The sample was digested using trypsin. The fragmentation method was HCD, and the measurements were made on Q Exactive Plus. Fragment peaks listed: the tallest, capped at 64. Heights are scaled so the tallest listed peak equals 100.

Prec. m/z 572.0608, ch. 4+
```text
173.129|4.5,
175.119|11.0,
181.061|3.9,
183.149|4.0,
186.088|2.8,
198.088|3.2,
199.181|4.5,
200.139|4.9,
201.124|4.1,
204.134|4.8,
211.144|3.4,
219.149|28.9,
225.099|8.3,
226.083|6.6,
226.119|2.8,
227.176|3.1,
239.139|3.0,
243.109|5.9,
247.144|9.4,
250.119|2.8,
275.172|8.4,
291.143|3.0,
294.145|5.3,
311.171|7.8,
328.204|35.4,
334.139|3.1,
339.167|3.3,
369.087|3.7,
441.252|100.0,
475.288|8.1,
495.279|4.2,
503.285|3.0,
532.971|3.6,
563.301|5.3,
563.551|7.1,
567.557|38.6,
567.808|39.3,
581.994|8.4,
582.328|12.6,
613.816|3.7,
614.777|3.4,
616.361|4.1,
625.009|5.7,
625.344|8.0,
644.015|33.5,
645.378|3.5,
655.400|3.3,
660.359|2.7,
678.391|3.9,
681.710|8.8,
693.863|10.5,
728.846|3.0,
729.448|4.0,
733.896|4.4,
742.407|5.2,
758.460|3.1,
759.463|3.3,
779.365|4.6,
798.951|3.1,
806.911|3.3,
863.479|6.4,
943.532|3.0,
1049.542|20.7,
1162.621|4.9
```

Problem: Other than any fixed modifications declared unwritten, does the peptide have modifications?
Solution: No, none to report.

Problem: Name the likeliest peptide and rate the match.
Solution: QNIGEFLFALRDPEPQVRR
Match probability: 0.99
Next best: none close

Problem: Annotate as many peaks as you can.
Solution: y1 at 175.119, b2-H2O at 225.099, b2-NH3 at 226.083, internal PQ at 226.119, b2 at 243.109, y5++ at 328.204, internal GEF at 334.139, b3-NH3 at 339.167, y7++ at 441.252, y12+++ at 495.279, y13+++ at 532.971, prec-H2O++++ at 567.557, prec-NH3++++ at 567.808, y14+++ at 581.994, y14+++ isotope at 582.328, y15+++ at 625.009, y15+++ isotope at 625.344, y16+++ at 644.015, y5 at 655.400, y11-NH3++ at 660.359, y17+++ at 681.710, b12-H2O++ at 693.863, y12-NH3++ at 733.896, y12++ at 742.407, y13++ at 798.951, b14-H2O++ at 806.911, y7-H2O at 863.479

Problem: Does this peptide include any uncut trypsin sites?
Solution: Cleavage did not occur after R11 and R18; the total is 2.

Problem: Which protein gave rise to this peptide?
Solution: Cullin-associated NEDD8-dissociated protein 1 (Cand1, Q9VKY2), residues 1022 to 1040.

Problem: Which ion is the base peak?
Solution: The peak at m/z 441.252 belongs to y7++, i.e. the last 7 residues (PEPQVRR), charge 2+.

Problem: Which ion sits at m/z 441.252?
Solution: What appears at m/z 441.252 is y7++, namely the last 7 residues (PEPQVRR), charge 2+.